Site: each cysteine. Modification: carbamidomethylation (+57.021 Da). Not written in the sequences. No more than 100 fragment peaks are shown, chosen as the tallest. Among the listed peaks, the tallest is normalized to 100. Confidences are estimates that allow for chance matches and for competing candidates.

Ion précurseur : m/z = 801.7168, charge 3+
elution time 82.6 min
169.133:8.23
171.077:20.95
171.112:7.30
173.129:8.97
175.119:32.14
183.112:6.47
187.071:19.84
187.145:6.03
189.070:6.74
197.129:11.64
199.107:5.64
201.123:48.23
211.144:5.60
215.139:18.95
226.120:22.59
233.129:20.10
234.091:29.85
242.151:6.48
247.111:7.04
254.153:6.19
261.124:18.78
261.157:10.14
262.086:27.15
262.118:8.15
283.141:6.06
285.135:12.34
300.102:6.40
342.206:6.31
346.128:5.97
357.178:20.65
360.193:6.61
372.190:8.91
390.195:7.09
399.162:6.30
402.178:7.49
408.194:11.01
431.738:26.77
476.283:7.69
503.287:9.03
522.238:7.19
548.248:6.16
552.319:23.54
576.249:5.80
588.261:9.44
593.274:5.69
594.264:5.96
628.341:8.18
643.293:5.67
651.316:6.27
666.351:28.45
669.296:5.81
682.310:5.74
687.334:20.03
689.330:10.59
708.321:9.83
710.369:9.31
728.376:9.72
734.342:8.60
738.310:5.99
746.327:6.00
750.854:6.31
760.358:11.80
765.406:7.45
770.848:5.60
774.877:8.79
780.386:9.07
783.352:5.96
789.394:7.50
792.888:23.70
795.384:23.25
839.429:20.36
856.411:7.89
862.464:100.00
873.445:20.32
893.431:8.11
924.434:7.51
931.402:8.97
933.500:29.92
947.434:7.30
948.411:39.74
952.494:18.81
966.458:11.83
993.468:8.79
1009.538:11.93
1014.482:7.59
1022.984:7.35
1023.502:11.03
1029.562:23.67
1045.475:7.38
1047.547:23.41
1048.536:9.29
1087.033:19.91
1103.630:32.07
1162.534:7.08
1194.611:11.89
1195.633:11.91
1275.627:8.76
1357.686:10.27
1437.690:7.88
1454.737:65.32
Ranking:
#1 CTTDENKVPYFNAPVYLENK with an M+1 precursor 0.90
Modified residues: only the fixed ones
Monoisotopic mass: 2401.1260 Da
Intensity explained: 39%
Bonds covered: 12 of 19
Measured neutral mass: 2402.129 Da (M+1 peak)
Peak labels:
* 234.091 = a2
* 261.157 = y2
* 262.086 = b2
* 283.141 = int(NAP)
* 346.128 = int(TDE)
* 357.178 = int(LEN)
* 360.193 = int(VPY)
* 372.190 = y3-H2O
* 390.195 = y3
* 408.194 = int(PYF)
* 431.738 = y7^2
* 503.287 = y4
* 522.238 = int(PYFN)
* 593.274 = int(PYFNA)
* 666.351 = y5
* 669.296 = b11-H2O^2
* 765.406 = y6
* 770.848 = b13^2
* 795.384 = p-H2O^3
* 862.464 = y7
* 933.500 = y8
* 948.411 = b8
* 1045.475 = b9
* 1047.547 = y9
* 1194.611 = y10
* 1357.686 = y11
* 1437.690 = y12-NH3
* 1454.737 = y12

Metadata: The specimen is from Homo sapiens. The peptides result from digestion with trypsin. Acquired with HCD fragmentation.